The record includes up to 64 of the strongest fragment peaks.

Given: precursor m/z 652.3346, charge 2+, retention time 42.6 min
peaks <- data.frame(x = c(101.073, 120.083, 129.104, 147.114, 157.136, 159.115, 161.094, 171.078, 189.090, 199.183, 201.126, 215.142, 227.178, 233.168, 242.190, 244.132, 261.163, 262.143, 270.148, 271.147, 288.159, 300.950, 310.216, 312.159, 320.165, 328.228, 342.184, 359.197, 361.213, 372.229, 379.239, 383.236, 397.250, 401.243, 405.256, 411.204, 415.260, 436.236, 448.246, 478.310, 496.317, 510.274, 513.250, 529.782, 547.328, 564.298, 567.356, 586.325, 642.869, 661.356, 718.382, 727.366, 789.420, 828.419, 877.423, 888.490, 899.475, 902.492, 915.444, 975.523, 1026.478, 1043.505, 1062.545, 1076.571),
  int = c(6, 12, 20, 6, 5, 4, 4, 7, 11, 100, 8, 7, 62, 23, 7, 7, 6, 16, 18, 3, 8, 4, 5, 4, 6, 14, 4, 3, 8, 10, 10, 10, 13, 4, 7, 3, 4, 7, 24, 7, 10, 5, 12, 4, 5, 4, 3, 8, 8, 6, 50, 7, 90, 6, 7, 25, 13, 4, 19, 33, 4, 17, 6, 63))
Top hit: FIQSTYQGFGR
Confidence in the match: 90%
Elemental formula: C60H86N16O17
Calculated mass: 1302.6357 Da
Matched intensity: 14%
Backbone bonds with an ion: 6 of 10
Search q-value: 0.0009
Neutral mass: 1302.655 Da
Fragment assignments: 101.073 = immonium Q | 120.083 = immonium F | 233.168 = a2 | 261.163 = b2 | 436.236 = y4 | 513.250 = y9-H2O++ | 564.298 = y5 | 727.366 = y6 | 828.419 = y7 | 915.444 = y8 | 1026.478 = y9-NH3 | 1043.505 = y9
Apparently also in the isolation window: LLTSVAGNVSVDK (2+), giving 147.114 = y1 | 227.178 = b2 | 262.143 = y2 | 328.228 = b3 | 361.213 = y3 | 415.260 = b4 | 448.246 = y4 | 661.356 = y6 | 718.382 = y7 | 789.420 = y8 | 888.490 = y9 | 975.523 = y10 | 1076.571 = y11

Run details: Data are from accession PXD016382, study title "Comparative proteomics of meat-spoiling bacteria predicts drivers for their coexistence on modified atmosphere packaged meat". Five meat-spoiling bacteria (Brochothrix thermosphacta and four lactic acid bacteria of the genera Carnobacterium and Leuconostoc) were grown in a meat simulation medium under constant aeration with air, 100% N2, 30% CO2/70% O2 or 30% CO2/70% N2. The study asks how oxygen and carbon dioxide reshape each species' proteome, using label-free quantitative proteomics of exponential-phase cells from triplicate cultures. Conditions of this sample: material: bacterial cells; medium: meat simulation medium; time: exponential growth phase. Protease for the digest: trypsin. Acquisition: HCD on Q Exactive HF-X.